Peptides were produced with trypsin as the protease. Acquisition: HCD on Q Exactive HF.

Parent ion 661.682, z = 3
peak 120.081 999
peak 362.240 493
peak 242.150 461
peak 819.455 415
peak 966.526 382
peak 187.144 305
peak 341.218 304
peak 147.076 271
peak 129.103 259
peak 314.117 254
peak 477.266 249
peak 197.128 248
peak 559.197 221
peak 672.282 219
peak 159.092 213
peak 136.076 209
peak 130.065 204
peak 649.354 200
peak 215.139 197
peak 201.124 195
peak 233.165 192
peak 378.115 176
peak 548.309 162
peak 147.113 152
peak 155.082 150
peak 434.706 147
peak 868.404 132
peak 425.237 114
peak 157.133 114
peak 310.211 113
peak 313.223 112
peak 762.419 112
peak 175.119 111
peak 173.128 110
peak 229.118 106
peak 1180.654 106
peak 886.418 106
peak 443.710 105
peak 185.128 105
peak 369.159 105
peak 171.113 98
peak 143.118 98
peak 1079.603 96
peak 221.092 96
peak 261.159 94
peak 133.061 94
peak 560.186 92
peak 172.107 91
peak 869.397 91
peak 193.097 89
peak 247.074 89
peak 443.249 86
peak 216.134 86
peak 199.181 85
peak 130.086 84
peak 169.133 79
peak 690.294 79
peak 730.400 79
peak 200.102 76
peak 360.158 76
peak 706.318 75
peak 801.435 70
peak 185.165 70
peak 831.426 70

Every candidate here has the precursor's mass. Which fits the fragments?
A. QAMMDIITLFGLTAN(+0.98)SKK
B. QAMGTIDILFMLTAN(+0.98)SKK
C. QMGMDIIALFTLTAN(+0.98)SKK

Candidate A. Ion types: b and y; matched: 11 for A, 6 for B and 5 for C.

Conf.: 98%
Ion assignments: 120.081 Imm-F, 129.103 y1-H2O, 130.086 y1-NH3, 143.118 internal GL-CO, 147.113 y1, 171.113 internal GL, 172.107 a2, 187.144 internal IT-CO, 197.128 internal IT-H2O, 200.102 b2, 201.124 internal DI-CO, 215.139 internal IT, 216.134 internal SK, 229.118 internal DI, 233.165 internal LF-CO, 247.074 internal MD, 261.159 internal LF, 314.117 b3-NH3, 360.158 internal MDI, 362.240 y3, 378.115 internal MMD, 443.249 internal DIIT, 477.266 y4, 548.309 y5, 559.197 b5-H2O, 560.186 b5-NH3, 649.354 y6, 672.282 b6-H2O, 690.294 b6, 801.435 y8-H2O, 819.455 y8, 886.418 b8-H2O, 966.526 y9, 1079.603 y10, 1180.654 y11